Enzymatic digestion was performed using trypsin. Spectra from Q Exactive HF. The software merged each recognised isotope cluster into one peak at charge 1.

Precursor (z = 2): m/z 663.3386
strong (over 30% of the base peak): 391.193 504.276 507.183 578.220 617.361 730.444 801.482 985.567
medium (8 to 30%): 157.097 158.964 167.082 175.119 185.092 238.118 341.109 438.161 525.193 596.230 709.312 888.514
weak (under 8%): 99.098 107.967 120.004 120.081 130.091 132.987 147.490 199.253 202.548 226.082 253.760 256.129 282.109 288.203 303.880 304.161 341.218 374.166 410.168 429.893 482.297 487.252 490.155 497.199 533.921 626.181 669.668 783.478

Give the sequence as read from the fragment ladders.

Precursor (2+) at m/z 663.3386: neutral mass 1324.663 Da.

Take water plus a proton (19.018) as the start and read the y series from the C-terminus:
y1 175.119: +156.101 = R
y2 304.161: +129.042 = E
y3 391.193: +87.032 = S
y4 504.276: +113.083 = L/I
y5 617.361: +113.085 = L/I
y6 730.444: +113.083 = L/I
y7 801.482: +71.038 = A
y8 888.514: +87.032 = S
y9 985.567: +97.053 = P
From the last y ion up to MH+: 340.10 = residues not identified by this step

b ladder (N-terminus first), start = proton (1.007):
b? 226.082: +225.075 = residues not identified by this step
b? 341.109: +115.027 = D
b? 438.161: +97.052 = P
b? 525.193: +87.032 = S
b? 596.230: +71.037 = A
b? 709.312: +113.082 = L/I

From these steps alone: [225.075 Da]DPSALLLSER. Leu and Ile weigh the same, so both are written L.

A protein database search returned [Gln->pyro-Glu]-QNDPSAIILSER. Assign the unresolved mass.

225.075 = [Gln->pyro-Glu]-QN (calculated 225.075)
Calculated mass 1324.662 Da; observed 1324.663 Da.

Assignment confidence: 99%
Ions assigned:
mz,ion
175.12,y_1
304.16,y_2
391.19,y_3
504.28,y_4
617.36,y_5
730.44,y_6
801.48,y_7
888.51,y_8
985.57,y_9
226.08,b_2
341.11,b_3
438.16,b_4
525.19,b_5
596.23,b_6
709.31,b_7
374.17,y_3-NH3
487.25,y_4-NH3
783.48,y_7-H2O
507.18,b_5-H2O
578.22,b_6-H2O
410.17,a_4
497.20,a_5
157.10,PS-CO internal
167.08,PS-H2O internal
185.09,PS internal
238.12,PSA-H2O internal
256.13,PSA internal
482.30,PSAII internal